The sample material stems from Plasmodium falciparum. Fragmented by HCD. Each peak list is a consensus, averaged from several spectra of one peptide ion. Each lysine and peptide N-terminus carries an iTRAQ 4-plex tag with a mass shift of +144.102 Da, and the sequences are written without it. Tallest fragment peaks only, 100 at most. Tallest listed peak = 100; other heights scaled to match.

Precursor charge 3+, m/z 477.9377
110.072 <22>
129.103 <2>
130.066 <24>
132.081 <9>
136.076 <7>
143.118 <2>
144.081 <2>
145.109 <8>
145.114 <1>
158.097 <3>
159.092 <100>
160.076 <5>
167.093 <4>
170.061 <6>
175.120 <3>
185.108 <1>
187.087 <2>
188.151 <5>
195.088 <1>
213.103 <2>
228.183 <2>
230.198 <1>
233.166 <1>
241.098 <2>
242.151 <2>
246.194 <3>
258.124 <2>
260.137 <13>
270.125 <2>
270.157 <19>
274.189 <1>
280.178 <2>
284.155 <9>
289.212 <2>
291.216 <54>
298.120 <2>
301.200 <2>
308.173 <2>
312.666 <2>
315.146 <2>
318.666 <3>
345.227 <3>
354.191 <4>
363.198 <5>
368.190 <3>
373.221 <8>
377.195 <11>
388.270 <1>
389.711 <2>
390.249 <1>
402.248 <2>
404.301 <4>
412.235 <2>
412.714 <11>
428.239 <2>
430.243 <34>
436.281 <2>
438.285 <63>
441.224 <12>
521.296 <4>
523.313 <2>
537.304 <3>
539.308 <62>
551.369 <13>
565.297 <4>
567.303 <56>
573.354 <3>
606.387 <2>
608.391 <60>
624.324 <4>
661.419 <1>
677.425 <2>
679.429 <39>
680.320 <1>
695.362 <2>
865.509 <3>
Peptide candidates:
#1 DLGHWAGLFK, 0.99
Formula: C63[13C]6H102N16[15N]2O15; Monoisotopic mass: 1430.7914 Da; Protein: Small ribosomal subunit protein eS12 (RPS12, O97249); Order taken from the database: none
Fragment matches: 291.216 y(1) | 438.285 y(2) | 551.369 y(3) | 608.391 y(4) | 679.429 y(5) | 865.509 y(6) | 260.137 b(1) | 373.221 b(2) | 430.243 b(3) | 567.303 b(4) | 284.155 b(4)++ | 377.195 b(5)++ | 412.714 b(6)++ | 441.224 b(7)++ | 274.189 y(1)-NH3 | 412.235 b(3)-H2O | 368.190 b(5)-H2O++ | 345.227 a(2) | 402.248 a(3) | 539.308 a(4) | 167.093 GH-CO internal | 195.088 GH internal | 242.151 AGL internal | 258.124 WA internal | 308.173 LGH internal | 315.146 WAG internal | 110.072 imm H | 159.092 imm W | 145.109 whole tag